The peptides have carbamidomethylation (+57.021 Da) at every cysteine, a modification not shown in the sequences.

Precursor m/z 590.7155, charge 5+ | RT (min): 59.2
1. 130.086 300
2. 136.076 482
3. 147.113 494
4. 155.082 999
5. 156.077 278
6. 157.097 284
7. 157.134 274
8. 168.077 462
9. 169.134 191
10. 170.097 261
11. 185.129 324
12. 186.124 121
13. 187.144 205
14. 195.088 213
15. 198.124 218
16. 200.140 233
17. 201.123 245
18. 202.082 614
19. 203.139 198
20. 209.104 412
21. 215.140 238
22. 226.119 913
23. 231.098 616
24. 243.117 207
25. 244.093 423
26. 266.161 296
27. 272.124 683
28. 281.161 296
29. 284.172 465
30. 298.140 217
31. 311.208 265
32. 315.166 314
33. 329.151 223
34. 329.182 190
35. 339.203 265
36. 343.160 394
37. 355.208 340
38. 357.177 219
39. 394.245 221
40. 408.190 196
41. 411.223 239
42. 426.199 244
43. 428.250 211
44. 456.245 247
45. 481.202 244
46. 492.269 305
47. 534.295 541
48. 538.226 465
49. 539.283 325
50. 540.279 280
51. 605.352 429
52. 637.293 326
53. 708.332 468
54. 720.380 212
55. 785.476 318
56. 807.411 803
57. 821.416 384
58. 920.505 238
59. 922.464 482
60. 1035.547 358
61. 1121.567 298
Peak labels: 147.113 [y_1 +K] | 284.172 [y_2 +H] | 355.208 [y_3 +A] | 492.269 [y_4 +H] | 605.352 [y_5 +L] | 720.380 [y_6 +D] | 807.411 [y_7 +S] | 1121.567 [y_10 +SNL] | 157.097 [b_2 +VG] | 272.124 [b_3 +D] | 343.160 [b_4 +A] | 456.245 [b_5 +L] | 130.086 [y_1-NH3] | 266.161 [y_2-H2O] | 539.283 [b_6-H2O] | 315.166 [a_4] | 428.250 [a_5] | 226.119 [PGA internal] | 244.093 [GDA internal] | 329.182 [GALS internal] | 339.203 [LPGA internal] | 357.177 [GDAL internal] | 481.202 [HLDD internal] | 540.279 [PGALSN internal]
Match: VGDALTLAVGHLDDLPGALSNLSDLHAHK
ID confidence: 0.90
Not ruled out: none in contention
Modifications: none
Molecular formula: C129H209N37O42
Monoisotopic mass: 2948.5356 Da
Error: +1.9 ppm
Explained intensity: 42%
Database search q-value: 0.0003
Precursor neutral mass: 2948.541 Da
Order taken from the database: V1-G2, T6-L19, S20-L22

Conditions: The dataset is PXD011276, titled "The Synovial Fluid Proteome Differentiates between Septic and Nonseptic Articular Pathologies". Derived from Equus caballus. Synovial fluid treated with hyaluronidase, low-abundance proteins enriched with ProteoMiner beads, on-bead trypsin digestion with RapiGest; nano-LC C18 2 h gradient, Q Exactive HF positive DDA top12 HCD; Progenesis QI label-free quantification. Conditions of this sample: material: synovial fluid; health: healthy; collection: post mortem, abattoir; extract: ProteoMiner low-abundance protein enrichment, on-bead tryptic digest. Proteins were digested with trypsin.